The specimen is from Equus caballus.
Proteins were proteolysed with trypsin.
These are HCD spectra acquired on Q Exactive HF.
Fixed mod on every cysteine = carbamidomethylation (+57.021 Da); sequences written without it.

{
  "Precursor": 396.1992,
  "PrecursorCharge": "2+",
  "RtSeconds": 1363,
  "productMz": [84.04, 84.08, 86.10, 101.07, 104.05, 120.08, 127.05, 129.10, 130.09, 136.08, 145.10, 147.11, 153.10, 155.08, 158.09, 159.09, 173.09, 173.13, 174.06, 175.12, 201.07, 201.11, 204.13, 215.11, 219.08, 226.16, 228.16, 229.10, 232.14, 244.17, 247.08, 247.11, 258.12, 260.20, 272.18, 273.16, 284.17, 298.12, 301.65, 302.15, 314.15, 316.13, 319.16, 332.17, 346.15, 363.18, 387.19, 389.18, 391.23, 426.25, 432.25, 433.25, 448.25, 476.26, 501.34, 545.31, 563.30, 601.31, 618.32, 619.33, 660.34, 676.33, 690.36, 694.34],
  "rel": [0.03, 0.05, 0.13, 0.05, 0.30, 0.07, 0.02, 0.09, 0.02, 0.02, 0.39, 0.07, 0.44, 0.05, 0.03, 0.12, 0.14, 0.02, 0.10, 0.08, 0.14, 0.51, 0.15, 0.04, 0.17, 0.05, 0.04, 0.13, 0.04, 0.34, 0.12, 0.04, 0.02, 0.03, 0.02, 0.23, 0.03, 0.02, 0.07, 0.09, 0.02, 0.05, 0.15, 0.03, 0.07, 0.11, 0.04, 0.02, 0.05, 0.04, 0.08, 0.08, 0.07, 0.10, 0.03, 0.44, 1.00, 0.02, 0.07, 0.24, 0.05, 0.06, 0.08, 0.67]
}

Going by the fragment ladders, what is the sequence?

At charge 2+, a precursor m/z of 396.1992 gives a neutral mass of 790.384 Da.

y series, C-terminal end first, starting from the mass of water plus a proton (19.018):
y1 175.12: +156.10 = R
y2 232.14: +57.02 = G
y3 363.18: +131.04 = M
y4 476.26: +113.08 = L/I
y5 563.30: +87.04 = S
y6 694.34: +131.04 = M
Last y ion to MH+: 97.05 = P

b series, N-terminal end first, starting from the mass of a proton (1.007):
b2 229.10: +228.09 = a gap that fits D + L/I, or E + V, or M + P, or N + N (order open)
b3 316.13: +87.03 = S

The matched peptide reads PMSLMGR and has a calculated mass of 790.383 Da. The mass differences alone cannot distinguish L from I.

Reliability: 0.99
Peak assignments:
ion	m/z
y5+	563.30
y6+	694.34
a2+	201.11
imm. M	104.05
int(MS)	219.08
int(MS-H2O)	201.07
imm. L/I	86.10
b2+	229.10
y3+	363.18
y4+	476.26
int(LMG)	302.15
y1+	175.12
y3-NH3+	346.15
y6-H2O+	676.33
b3+	316.13
prec-H2O++	387.19
y2-NH3+	215.11
y2+	232.14
int(MSL)	332.17
y1-NH3+	158.09
int(SLMG)	389.18
int(MSL-H2O)	314.15
b3-H2O+	298.12